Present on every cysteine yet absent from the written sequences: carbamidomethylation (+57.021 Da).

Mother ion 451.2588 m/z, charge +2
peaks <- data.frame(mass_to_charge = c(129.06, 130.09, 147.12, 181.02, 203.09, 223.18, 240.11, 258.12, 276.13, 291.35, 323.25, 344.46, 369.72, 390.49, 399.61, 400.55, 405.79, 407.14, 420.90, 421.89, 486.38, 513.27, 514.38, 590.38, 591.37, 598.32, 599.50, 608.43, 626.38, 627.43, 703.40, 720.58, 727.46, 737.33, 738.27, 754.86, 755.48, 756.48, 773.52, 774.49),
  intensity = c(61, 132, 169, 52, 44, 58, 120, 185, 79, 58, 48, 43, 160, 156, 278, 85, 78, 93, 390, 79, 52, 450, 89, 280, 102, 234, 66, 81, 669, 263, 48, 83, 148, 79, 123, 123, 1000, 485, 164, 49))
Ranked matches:
- (+42.01)-RLSNLEK - good, 90%
Modifications: acetylation on the N-terminus
Calculated mass: 900.5029 Da
Backbone bonds with an ion: 5 of 6
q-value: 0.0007
Protein: Cell cycle protein GpsB (gpsB, P0CI74)
Residues: 83-89
Protein's organism: Bacillus subtilis
Residues whose order the peaks leave open: S3-N4
Explained peaks:
147.12 → y1+
276.13 → y2+
590.38 → y5+
703.40 → y6+
513.27 → b4+
626.38 → b5+
755.48 → b6+
129.06 → y1-H2O+
130.09 → y1-NH3+
258.12 → y2-H2O+
486.38 → y4-NH3+
608.43 → b5-H2O+
737.33 → b6-H2O+
727.46 → a6+
514.38 → b4+ isotope
591.37 → y5+ isotope
627.43 → b5+ isotope
756.48 → b6+ isotope

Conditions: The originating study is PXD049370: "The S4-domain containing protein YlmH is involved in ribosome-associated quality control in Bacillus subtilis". This sample is of Bacillus subtilis subsp. subtilis str. 168 origin. The study looks for new ribosome rescue factors in Bacillus subtilis and identifies YlmH as a ribosome-associated quality control factor. Proteomics of anti-FLAG pull-downs (YlmH-FLAG, other tagged proteins and an untagged control) confirmed that YlmH co-purifies with 50S ribosomal subunit proteins. Conditions of this sample: strain: 168; material: cells; medium: LB; extract: anti-FLAG affinity pull-down, in-gel tryptic digest. Digest: trypsin. Instrument | Q Exactive Plus. The fragment scans are low resolution (about ±0.5 m/z).